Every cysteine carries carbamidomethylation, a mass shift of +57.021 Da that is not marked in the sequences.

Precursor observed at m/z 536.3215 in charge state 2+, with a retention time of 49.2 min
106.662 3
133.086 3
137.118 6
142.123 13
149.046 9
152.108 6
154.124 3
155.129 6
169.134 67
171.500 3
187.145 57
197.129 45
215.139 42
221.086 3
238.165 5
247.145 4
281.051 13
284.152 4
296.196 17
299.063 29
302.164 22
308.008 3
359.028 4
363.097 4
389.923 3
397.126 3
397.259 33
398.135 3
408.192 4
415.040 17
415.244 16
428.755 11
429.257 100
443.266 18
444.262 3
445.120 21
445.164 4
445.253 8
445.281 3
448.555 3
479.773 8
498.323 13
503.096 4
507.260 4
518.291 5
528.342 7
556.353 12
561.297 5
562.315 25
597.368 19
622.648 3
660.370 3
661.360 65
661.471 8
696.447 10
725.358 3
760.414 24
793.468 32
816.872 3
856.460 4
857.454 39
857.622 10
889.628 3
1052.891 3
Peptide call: ITPVVFIM(ox)K(+8) 99%
PTMs: oxidation on M8 and a heavy SILAC label on K9
Chemical formula: C45[13C]6H86N8[15N]2O12S
Calculated mass: 1070.6289 Da
Explained intensity: 49%
Protein's organism: Escherichia coli
Neutral mass: 1070.628 Da
Fragment matches:
- y1, 155.13
- y2, 302.16
- y3, 415.24
- y4, 562.32
- y7++, 429.26
- y8++, 479.77
- b2, 215.14
- y1-H2O, 137.12
- y2-CH4SO, 238.17
- y2-H2O, 284.15
- y4-CH4SO, 498.32
- y6-CH4SO, 696.45
- y7-CH4SO++, 397.26
- b2-H2O, 197.13
- a2, 187.15
- VF internal, 247.15
- PVV internal, 296.20
- FIM(ox) internal, 408.19
- PVVF internal, 443.27
- VFIM(ox) internal, 507.26
- PVVFI internal, 556.35
- PVVF internal 13C, 444.26

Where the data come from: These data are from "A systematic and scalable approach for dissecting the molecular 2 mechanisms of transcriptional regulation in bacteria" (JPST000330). The sample was obtained from Escherichia coli. Proteins were subjected to digestion with trypsin. Spectra from LTQ Orbitrap Elite, fragmentation method HCD.